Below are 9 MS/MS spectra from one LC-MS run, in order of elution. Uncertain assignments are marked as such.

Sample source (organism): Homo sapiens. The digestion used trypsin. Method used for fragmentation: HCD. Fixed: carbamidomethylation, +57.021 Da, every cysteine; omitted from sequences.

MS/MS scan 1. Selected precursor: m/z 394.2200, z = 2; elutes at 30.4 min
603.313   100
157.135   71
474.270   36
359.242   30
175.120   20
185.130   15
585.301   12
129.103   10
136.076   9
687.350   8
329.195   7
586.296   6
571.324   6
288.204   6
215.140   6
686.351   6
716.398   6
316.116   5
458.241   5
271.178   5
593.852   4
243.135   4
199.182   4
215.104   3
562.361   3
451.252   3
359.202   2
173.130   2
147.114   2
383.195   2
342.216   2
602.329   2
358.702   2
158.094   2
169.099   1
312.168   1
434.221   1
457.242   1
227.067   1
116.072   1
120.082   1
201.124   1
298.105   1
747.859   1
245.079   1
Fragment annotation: 175.12 [y1 +R], 288.20 [y2 +I], 359.24 [y3 +A], 474.27 [y4 +D], 603.31 [y5 +Q(+0.98)], 716.40 [y6 +L], 358.70 [y6++], 185.13 [b2 +AL], 158.09 [y1-NH3], 271.18 [y2-NH3], 342.22 [y3-NH3], 457.24 [y4-NH3], 585.30 [y5-H2O], 157.14 [a2], 215.14 [internal LQ(+0.98)-CO], 243.14 [internal LQ(+0.98)], 245.08 [internal Q(+0.98)D], 316.12 [internal Q(+0.98)DA]
Leading candidate: ALQ(+0.98)DAIR, probability 90%; else ALQ(+0.98)DALR, probability 10%
Error: +2.4 ppm | Order taken from the database: none

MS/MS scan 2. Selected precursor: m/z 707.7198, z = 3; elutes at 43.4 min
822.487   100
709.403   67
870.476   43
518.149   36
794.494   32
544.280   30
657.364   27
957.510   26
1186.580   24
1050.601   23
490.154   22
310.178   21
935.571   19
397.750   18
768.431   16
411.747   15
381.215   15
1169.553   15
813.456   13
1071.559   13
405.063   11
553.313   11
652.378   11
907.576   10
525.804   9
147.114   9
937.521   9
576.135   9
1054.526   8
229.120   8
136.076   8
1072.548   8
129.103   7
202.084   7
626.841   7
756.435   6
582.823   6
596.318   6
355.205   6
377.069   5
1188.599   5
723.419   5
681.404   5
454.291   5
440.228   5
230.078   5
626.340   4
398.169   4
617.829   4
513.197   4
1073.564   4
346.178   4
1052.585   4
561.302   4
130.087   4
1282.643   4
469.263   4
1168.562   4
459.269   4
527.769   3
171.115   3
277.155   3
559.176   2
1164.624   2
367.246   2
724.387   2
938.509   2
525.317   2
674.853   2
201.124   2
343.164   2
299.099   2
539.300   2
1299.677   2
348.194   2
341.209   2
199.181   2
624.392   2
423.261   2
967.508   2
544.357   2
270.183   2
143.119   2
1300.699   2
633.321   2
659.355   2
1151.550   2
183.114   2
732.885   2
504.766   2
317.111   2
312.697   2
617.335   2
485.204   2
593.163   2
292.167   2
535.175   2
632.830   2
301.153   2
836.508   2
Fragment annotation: 147.11 [y1 +K], 310.18 [y2 +Y], 381.22 [y3 +A], 544.28 [y4 +Y], 657.36 [y5 +I], 756.44 [y6 +V], 813.46 [y7 +G], 870.48 [y8 +G], 957.51 [y9 +S], 1071.56 [y10 +N], 1186.58 [y11 +D], 367.25 [b3 +LPR], 553.31 [b5 +GE], 652.38 [b6 +V], 709.40 [b7 +G], 355.21 [b7++], 822.49 [b8 +L], 411.75 [b8++], 935.57 [b9 +L], 1050.60 [b10 +D], 525.80 [b10++], 582.82 [b11++ +N], 626.34 [b12++ +S], 129.10 [y1-H2O], 130.09 [y1-NH3], 292.17 [y2-H2O], 1054.53 [y10-NH3], 527.77 [y10-NH3++], 1168.56 [y11-H2O], 1169.55 [y11-NH3], 1282.64 [y12-NH3], 617.34 [b12-H2O++], 617.83 [b12-NH3++], 674.85 [b14-NH3++], 724.39 [b15-NH3++], 525.32 [a5], 681.40 [a7], 794.49 [a8], 907.58 [a9], 143.12 [internal GL-CO], 171.12 [internal GL], 201.12 [internal EV-CO], 202.08 [internal NS], 229.12 [internal EV], 230.08 [internal DN], 270.18 [internal VGL], 277.16 [internal IY], 299.10 [internal DNS-H2O], 301.15 [internal SGGV], 317.11 [internal DNS], 343.16 [internal LDN], 348.19 [internal IYA], 440.23 [internal PRGE], 539.30 [internal PRGEV], 596.32 [internal PRGEVG], 136.08 [immonium Y], 626.84 [b12++ isotope]
Leading candidate: LPRGEVGLLDNSGGVIYAYK, probability 99%
Error: +5.2 ppm | Species: Homo sapiens | Order taken from the database: L1-R3, G4-E5

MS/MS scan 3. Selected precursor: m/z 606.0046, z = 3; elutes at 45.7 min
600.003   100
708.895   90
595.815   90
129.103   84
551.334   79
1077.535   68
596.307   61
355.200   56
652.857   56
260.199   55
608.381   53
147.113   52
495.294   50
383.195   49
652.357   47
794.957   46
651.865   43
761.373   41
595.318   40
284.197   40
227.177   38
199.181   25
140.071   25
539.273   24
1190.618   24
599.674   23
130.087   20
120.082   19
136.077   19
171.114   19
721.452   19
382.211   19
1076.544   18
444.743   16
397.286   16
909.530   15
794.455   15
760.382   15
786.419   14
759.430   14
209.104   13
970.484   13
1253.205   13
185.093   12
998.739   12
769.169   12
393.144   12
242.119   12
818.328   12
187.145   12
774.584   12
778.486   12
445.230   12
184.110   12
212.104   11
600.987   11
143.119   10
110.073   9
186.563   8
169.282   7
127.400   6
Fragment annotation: 147.11 [y1 +K], 260.20 [y2 +L], 761.37 [y6], 445.23 [y7++ +K], 1077.54 [y9 +GM], 539.27 [y9++], 1190.62 [y10 +L], 595.82 [y10++], 652.36 [y11++ +L], 708.90 [y12++ +L], 129.10 [y1-H2O], 130.09 [y1-NH3], 212.10 [b2-H2O], 382.21 [b4-H2O], 383.20 [b4-NH3], 495.29 [b5-H2O], 608.38 [b6-H2O], 778.49 [b8-H2O], 909.53 [b9-H2O], 600.00 [precursor-H2O+++], 143.12 [internal GL-CO], 171.11 [internal GL], 199.18 [internal LL-CO], 227.18 [internal LL], 284.20 [internal GLL], 397.29 [internal GLLL], 652.86 [y11++ isotope]
Leading candidate: QTGLLLLGMKEN(+0.98)QELK, probability 65%; else QTGLLLLGMKENQ(+0.98)ELK, probability 35%
Species: Homo sapiens

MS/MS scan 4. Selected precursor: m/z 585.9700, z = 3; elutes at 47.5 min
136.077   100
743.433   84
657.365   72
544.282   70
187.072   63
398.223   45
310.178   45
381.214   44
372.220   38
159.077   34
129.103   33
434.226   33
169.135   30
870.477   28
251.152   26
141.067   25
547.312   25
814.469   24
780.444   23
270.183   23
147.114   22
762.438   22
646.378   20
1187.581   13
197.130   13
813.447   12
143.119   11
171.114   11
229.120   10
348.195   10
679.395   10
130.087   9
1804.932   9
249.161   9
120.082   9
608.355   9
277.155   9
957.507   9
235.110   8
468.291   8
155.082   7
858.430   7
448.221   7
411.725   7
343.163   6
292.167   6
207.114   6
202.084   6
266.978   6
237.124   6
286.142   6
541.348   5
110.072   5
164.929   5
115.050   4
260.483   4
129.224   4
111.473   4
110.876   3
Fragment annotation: 147.11 [y1 +K], 310.18 [y2 +Y], 381.21 [y3 +A], 544.28 [y4 +Y], 657.37 [y5 +I], 870.48 [y8 +GGV], 957.51 [y9 +S], 187.07 [b2 +GE], 286.14 [b3 +V], 343.16 [b4 +G], 129.10 [y1-H2O], 130.09 [y1-NH3], 292.17 [y2-H2O], 159.08 [a2], 115.05 [internal GG], 143.12 [internal GL-CO], 171.11 [internal GL], 202.08 [internal SGG], 207.11 [internal YA-CO], 229.12 [internal EV], 235.11 [internal YA], 249.16 [internal IY-CO], 270.18 [internal VGL], 277.16 [internal IY], 348.20 [internal IYA], 136.08 [immonium Y]
Leading candidate: GEVGLLDN(+0.98)SGGVIYAYK, probability 95%
Error: +8.8 ppm | Species: Homo sapiens | Order taken from the database: G1-E2, L5-N8, G10-V12

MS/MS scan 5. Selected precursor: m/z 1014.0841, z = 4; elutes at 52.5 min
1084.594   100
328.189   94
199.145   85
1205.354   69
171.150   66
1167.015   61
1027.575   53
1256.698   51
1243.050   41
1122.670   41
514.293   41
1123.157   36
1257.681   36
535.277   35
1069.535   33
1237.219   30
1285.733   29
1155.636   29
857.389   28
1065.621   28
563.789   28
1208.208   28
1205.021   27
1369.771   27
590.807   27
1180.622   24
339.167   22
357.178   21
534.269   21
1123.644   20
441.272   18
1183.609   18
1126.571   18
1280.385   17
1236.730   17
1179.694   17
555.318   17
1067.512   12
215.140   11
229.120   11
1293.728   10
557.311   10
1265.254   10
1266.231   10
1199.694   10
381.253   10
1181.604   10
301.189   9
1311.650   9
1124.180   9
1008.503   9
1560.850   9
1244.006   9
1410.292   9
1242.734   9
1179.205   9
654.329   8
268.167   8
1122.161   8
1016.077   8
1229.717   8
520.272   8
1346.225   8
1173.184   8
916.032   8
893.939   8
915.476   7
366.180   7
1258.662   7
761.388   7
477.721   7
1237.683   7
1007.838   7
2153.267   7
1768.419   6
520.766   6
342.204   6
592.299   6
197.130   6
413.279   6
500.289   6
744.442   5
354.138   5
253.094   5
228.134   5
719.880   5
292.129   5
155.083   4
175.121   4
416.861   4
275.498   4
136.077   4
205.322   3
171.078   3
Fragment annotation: 175.12 [y1 +R], 744.44 [y6], 1027.58 [y8 +PW], 514.29 [y8++], 1084.59 [y9 +G], 1155.64 [y10 +A], 1256.70 [y11 +T], 1369.77 [y12 +I], 1410.29 [y25++], 1167.02 [y32+++], 1205.02 [y33+++ +N], 1285.73 [y35+++ +EI], 199.15 [b2 +VV], 328.19 [b3 +E], 441.27 [b4 +I], 555.32 [b5 +N], 1293.73 [b36+++], 171.15 [a2], 413.28 [a4], 155.08 [internal PG], 197.13 [internal IT-H2O], 215.14 [internal IT], 228.13 [internal IN], 229.12 [internal VE], 268.17 [internal PGL], 292.13 [internal YQ], 339.17 [internal EIN-H2O], 342.20 [internal VEI], 357.18 [internal EIN], 381.25 [internal PGLL], 136.08 [immonium Y], 1205.35 [y33+++ isotope]
Leading candidate: VVEINPGLLVTVKTTSRSYQAKSLVITAGPWTNQLLR, probability 90%
Error: +7.1 ppm | Species: Homo sapiens | Order taken from the database: P6-V12, K13-V25, P30-W31, T32-L36

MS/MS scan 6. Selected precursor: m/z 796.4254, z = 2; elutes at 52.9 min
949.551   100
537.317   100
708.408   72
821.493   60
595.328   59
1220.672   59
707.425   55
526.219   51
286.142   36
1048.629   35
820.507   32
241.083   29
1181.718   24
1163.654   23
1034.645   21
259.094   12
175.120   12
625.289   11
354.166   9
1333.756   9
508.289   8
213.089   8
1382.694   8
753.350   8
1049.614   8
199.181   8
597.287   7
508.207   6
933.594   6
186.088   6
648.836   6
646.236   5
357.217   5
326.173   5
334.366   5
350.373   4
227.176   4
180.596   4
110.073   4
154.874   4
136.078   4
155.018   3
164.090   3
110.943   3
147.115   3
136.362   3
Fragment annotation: 175.12 [y1 +R], 508.29 [y4 +SFV], 595.33 [y5 +S], 708.41 [y6 +L], 821.49 [y7 +I], 949.55 [y8 +Q], 1048.63 [y9 +V], 1163.65 [y10 +D], 1220.67 [y11 +G], 1333.76 [y12 +I], 259.09 [b2 +(+42.01)-TD], 241.08 [b2-H2O], 354.17 [b3-H2O], 526.22 [b5-H2O], 625.29 [b6-H2O], 753.35 [b7-H2O], 199.18 [internal IL-CO], 227.18 [internal IL], 286.14 [internal DIG]
Leading candidate: (+42.01)-TDIGDVQILSSFVR, probability 99%
Error: +6.8 ppm | Species: Homo sapiens | Order taken from the database: T1-D2, S11-V13

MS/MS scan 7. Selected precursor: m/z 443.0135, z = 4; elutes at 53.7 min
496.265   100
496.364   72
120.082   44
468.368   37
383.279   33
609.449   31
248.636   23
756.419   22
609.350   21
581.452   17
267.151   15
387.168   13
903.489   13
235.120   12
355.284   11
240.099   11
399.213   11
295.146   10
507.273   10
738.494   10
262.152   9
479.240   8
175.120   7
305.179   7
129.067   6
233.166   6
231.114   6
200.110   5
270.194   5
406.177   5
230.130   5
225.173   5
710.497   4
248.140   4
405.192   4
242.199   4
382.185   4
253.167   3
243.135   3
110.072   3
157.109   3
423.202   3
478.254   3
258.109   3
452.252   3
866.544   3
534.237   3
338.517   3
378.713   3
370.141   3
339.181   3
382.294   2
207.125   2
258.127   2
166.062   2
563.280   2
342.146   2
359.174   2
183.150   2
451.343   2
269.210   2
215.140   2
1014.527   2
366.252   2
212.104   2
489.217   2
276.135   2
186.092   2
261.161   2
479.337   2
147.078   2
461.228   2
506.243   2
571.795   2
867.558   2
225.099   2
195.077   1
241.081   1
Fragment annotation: 175.12 [y1 +R], 262.15 [y2 +S], 399.21 [y3 +H], 200.11 [y3++], 496.27 [y4 +P], 248.64 [y4++], 609.35 [y5 +L], 305.18 [y5++], 756.42 [y6 +F], 378.71 [y6++], 903.49 [y7 +F], 452.25 [y7++], 270.19 [b2 +RI], 383.28 [b3 +L], 496.36 [b4 +L], 609.45 [b5 +L], 738.49 [b6 +E], 866.54 [b7 +Q], 157.11 [y1-H2O], 382.19 [y3-NH3], 478.25 [y4-H2O], 479.24 [y4-NH3], 1014.53 [y8-NH3], 507.27 [y8-H2O++], 571.80 [y9-H2O++], 253.17 [b2-NH3], 366.25 [b3-NH3], 479.34 [b4-NH3], 242.20 [a2], 355.28 [a3], 468.37 [a4], 581.45 [a5], 710.50 [a6], 207.13 [internal PH-CO], 215.14 [internal LE-CO], 225.10 [internal HS], 233.17 [internal FL-CO], 235.12 [internal PH], 240.10 [internal EQ-H2O], 243.14 [internal LE], 248.14 [internal QF-CO], 258.11 [internal EQ], 261.16 [internal FL], 267.15 [internal FF-CO], 276.14 [internal QF], 295.15 [internal FF], 423.20 [internal QFF], 110.07 [immonium H], 120.08 [immonium F]
Leading candidate: RILLLEQFFLPHSR, probability 99%
Error: +5.7 ppm | Species: Homo sapiens | Order taken from the database: R1-I2

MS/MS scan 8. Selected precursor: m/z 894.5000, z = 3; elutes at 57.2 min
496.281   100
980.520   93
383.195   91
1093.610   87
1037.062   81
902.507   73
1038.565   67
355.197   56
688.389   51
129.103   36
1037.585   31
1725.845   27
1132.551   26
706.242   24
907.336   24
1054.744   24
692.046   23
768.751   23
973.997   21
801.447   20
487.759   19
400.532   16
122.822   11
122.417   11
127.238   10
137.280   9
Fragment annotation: 801.45 [y7], 902.51 [y8 +T], 980.52 [y17++], 1037.06 [y18++ +L], 1093.61 [y19++ +L], 383.20 [b4], 496.28 [b5 +L], 355.20 [a4]
Leading candidate: (-17.03)-QTGLLLLGMKENQELKTIQANLSR, probability 90%
Error: +7.4 ppm | Species: Homo sapiens | Order taken from the database: Q1-L4, G8-K16, I18-R24

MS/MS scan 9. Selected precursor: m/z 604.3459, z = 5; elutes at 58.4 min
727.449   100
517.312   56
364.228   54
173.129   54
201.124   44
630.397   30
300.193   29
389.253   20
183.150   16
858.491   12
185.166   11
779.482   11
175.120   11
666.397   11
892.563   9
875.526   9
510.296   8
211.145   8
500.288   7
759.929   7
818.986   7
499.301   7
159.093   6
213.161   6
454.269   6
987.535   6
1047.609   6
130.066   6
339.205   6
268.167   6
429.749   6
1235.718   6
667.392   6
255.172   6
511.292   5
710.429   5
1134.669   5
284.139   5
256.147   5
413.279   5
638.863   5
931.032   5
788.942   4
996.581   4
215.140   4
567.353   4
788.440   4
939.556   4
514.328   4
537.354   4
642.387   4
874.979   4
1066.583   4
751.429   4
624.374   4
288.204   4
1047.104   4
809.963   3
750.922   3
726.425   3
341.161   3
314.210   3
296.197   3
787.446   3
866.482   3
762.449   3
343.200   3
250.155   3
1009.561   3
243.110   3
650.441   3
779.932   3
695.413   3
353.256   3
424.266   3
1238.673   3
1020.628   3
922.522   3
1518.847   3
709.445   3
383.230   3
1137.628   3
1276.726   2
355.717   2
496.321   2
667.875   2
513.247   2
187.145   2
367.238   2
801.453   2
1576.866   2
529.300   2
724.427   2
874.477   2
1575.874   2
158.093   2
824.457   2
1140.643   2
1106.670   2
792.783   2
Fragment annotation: 175.12 [y1 +R], 288.20 [y2 +L], 389.25 [y3 +T], 517.31 [y4 +Q], 630.40 [y5 +L], 727.45 [y6 +P], 364.23 [y6++], 858.49 [y7 +M], 429.75 [y7++], 987.54 [y8 +E], 762.45 [y13++], 818.99 [y14++ +L], 875.53 [y15++ +L], 939.56 [y16++ +Q], 996.58 [y17++ +N], 1047.10 [y18++ +T], 792.78 [y20+++ +PW], 201.12 [b2 +SL], 300.19 [b3 +V], 413.28 [b4 +I], 514.33 [b5 +T], 642.39 [b7 +AG], 158.09 [y1-NH3], 499.30 [y4-H2O], 500.29 [y4-NH3], 250.16 [y4-H2O++], 709.45 [y6-H2O], 710.43 [y6-NH3], 355.72 [y6-NH3++], 567.35 [b6-H2O], 624.37 [b7-H2O], 922.52 [b17-NH3++], 1137.63 [b21-NH3++], 173.13 [a2], 183.15 [internal PL-CO], 185.17 [internal LV-CO], 187.15 [internal IT-CO], 211.15 [internal PL], 213.16 [internal LV], 215.14 [internal IT], 243.11 [internal NQ], 256.15 [internal PW-CO], 268.17 [internal PLG], 284.14 [internal PW], 296.20 [internal VIT-H2O], 314.21 [internal VIT], 339.21 [internal PLQ], 341.16 [internal GPW], 343.20 [internal LQT], 424.27 [internal RPLG], 510.30 [internal PLGIE], 159.09 [immonium W], 1047.61 [y18++ isotope]
Leading candidate: SLVITAGPWTNQLLRPLGIEMPLQTLR, probability 99%
Error: +1.2 ppm | Species: Homo sapiens | Order taken from the database: S1-L2, A6-G7, P8-W9, R15-I19